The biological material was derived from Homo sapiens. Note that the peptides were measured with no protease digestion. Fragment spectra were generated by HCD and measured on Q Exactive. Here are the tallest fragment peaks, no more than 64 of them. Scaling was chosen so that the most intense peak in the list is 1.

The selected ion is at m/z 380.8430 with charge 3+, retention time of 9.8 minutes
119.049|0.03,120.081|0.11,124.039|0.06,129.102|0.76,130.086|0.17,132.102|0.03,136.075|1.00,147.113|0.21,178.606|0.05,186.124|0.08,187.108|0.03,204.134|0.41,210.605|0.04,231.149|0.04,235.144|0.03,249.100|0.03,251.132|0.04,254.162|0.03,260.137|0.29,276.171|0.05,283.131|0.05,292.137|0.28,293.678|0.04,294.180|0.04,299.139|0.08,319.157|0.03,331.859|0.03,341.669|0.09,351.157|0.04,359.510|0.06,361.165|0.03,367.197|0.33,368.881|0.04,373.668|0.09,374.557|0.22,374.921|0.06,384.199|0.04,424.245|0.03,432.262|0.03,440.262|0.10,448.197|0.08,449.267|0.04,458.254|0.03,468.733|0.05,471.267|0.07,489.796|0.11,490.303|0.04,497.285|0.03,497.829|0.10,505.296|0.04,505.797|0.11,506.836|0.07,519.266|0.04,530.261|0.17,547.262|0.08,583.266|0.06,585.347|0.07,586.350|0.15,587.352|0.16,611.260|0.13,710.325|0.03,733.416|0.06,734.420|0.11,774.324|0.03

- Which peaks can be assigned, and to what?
  147.113 (y1 +K) | 204.134 (y2 +G) | 367.197 (y3 +Y) | 530.261 (y4 +Y) | 468.733 (y7 2+ +RSY) | 361.165 (b3 +GM[Oxidation]R) | 448.197 (b4 +S) | 611.260 (b5 +Y) | 774.324 (b6 +Y) | 129.102 (y1-H2O) | 130.086 (y1-NH3) | 186.124 (y2-H2O) | 187.108 (y2-NH3) | 384.199 (b4-CH4SO) | 547.262 (b5-CH4SO) | 710.325 (b6-CH4SO) | 583.266 (a5) | 359.510 (precursor-CH4SO 3+) | 136.075 (imm Y)

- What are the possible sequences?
  #1 GM[Oxidation]RSYYYGK, probability 99%

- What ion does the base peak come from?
  The signal at m/z 136.075 corresponds to imm Y, namely the immonium ion of tyrosine.

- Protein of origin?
  Transmembrane protein 14B (TMEM14B, Q9NUH8), residues 79 to 87 (shared; other genes: 1).